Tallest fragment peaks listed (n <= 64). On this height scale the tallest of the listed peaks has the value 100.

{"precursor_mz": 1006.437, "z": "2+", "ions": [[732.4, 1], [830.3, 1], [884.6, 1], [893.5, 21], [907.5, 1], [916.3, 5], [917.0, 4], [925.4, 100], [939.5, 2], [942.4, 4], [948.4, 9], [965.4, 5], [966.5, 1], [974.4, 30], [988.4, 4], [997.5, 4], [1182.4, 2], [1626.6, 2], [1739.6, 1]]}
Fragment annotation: -
Best hit: none found

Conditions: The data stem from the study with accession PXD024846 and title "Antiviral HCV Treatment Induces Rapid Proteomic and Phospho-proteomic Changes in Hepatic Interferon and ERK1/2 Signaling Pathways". Organism of origin: Homo sapiens. Analysis was carried out on Orbitrap Fusion. Fragment tolerance: 0.5 m/z.